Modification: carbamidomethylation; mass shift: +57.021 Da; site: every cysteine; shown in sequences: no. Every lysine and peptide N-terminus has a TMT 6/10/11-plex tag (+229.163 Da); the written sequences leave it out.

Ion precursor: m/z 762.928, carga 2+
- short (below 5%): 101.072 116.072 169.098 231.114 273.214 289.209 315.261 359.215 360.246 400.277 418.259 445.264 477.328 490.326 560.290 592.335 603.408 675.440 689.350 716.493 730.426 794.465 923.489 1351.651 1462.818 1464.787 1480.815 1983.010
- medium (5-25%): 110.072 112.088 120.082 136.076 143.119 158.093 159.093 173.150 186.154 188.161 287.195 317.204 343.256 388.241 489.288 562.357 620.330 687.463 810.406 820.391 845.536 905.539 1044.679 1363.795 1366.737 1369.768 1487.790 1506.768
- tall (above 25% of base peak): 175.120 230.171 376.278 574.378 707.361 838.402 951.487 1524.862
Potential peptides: {"SATMSMIPTK": "almost certain"}
Molecular formula: C60[13C]8H119N13[15N]2O19S2
Calculated monoisotopic mass: 1523.8457 Da
Bonds covered: 9 of 9
Neutral mass: 1523.841 Da
Order not shown by the fragments: none
Explained peaks: 230.171 -> tag ion, 289.209 -> a1, 317.204 -> b1, 360.246 -> a2, 376.278 -> y1, 388.241 -> b2, 477.328 -> y2, 489.288 -> b3, 574.378 -> y3, 592.335 -> a4, 620.330 -> b4, 687.463 -> y4, 689.350 -> b5-H2O, 707.361 -> b5, 810.406 -> a6, 820.391 -> b6-H2O, 838.402 -> b6, 905.539 -> y6, 923.489 -> a7, 951.487 -> b7, 1524.862 -> precursor

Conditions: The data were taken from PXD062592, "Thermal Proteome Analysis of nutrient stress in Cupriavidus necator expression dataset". Species sampled: Cupriavidus necator H16. Recorded for this sample: strain: H16; material: cells. The digest was prepared with trypsin. Mass spectrometer: Q Exactive. Charge deconvolution was applied to those fragments whose charge was readable.